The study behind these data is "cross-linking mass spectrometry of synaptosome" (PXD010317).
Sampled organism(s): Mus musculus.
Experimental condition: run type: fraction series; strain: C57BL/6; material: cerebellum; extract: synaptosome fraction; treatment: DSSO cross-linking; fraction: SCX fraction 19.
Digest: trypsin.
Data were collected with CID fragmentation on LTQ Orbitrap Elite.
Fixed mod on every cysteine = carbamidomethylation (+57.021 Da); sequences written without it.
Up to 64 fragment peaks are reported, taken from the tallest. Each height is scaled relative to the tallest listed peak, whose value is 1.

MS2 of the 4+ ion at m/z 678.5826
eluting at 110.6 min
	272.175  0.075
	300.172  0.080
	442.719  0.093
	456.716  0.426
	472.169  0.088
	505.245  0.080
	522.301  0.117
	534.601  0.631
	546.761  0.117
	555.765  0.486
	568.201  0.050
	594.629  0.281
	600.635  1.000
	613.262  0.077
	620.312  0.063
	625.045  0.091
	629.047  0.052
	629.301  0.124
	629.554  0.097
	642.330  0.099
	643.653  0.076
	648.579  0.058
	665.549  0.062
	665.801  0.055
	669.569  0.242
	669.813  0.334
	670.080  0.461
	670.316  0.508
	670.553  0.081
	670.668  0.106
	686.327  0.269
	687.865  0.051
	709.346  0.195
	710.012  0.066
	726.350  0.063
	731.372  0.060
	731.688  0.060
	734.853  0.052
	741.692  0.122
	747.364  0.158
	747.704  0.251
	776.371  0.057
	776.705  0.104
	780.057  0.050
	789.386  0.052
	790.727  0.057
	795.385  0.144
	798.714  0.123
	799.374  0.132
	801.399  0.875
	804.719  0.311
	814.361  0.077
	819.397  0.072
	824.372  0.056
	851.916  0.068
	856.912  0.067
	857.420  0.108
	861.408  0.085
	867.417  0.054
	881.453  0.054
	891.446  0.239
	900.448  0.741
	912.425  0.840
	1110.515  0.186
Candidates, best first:
1) LWDRDPEPTPCWDGLDRQSLVR (probable, 90%)
PTMs: only the fixed ones
Calculated monoisotopic mass: 2710.2922 Da
Intensity explained: 55%
Backbone bonds with an ion: 7 of 21
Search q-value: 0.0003
Neutral mass: 2710.301 Da
Ion assignments:
a2: 272.175
b2: 300.172
b7^2: 456.716
b8^2: 505.245
y9^2: 522.301
y13^3: 534.601
b9-18^2: 546.761
b9^2: 555.765
y15^3: 600.635
y16^3: 643.653
b5: 686.327
y13^2: 801.399
y20^3: 804.719
y14^2: 851.916
y15-18^2: 891.446
y15^2: 900.448
b7: 912.425
b9: 1110.515